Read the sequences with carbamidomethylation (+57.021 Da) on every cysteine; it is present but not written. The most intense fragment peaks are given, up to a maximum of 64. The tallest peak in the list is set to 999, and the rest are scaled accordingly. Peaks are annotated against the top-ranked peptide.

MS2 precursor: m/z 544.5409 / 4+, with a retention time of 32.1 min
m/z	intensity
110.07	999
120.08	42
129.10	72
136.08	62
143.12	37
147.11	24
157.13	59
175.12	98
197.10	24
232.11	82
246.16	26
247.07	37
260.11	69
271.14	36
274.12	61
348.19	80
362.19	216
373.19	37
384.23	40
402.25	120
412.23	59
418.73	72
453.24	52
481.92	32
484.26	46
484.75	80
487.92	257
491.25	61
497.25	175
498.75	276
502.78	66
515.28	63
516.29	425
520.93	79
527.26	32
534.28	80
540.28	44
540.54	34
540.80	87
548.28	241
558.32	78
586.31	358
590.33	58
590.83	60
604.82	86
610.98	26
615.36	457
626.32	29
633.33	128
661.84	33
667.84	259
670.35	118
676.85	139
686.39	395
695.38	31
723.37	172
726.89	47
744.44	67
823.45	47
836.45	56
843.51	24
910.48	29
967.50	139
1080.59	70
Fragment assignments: 110.07 Imm-H | 615.36 y6 | 516.29 y5 | 686.39 y7 | 586.31 b5 | 498.75 b8++ | 667.84 b12-H2O++ | 548.28 b9++ | 362.19 b6++ | 497.25 b13+++ | 723.37 b6 | 967.50 y10 | 676.85 b12++ | 633.33 b11++ | 402.25 y4 | 670.35 y13++ | 175.12 y1 | 540.80 y11++ | 604.82 b10++ | 232.11 CV-CO internal | 520.93 b14+++ | 558.32 a5 | 418.73 b7++ | 1080.59 y11 | 260.11 CV internal | 515.28 b4 | 274.12 LC internal | 590.83 y12++ iso1 | 412.23 y8++ | 590.33 y12++ | 836.45 b7 | 823.45 y8 | 726.89 y14++ | 484.26 y10++ | 540.28 prec-NH3++++ | 384.23 b3 | 373.19 LCV internal | 271.14 VNG internal | 540.54 prec-NH3++++ iso1 | 661.84 y13-NH3++ | 695.38 a6 | 910.48 y9 | 246.16 y2 | 610.98 b17+++
Top candidate: RINMAHLCVIGSHAVNGVAR
Confidence in the match: 0.99
Next best: n/a
Formula: C91H155N33O25S2
Precursor mass error: +1.5 ppm
Share of listed intensity explained: 84%
Backbone bonds with an ion: 17 of 19
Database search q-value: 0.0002
Source protein: Glycogen phosphorylase, brain form (PYGB, P11216)
Residues: 439-458

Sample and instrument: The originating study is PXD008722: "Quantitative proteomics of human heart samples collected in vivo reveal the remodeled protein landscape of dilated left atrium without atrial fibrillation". The sample was taken from Homo sapiens. Sample conditions: material: right atrium biopsy; clinical group: mitral valve regurgitation; fraction: 6. Proteins were subjected to digestion with trypsin. Instrument: Q Exactive, HCD.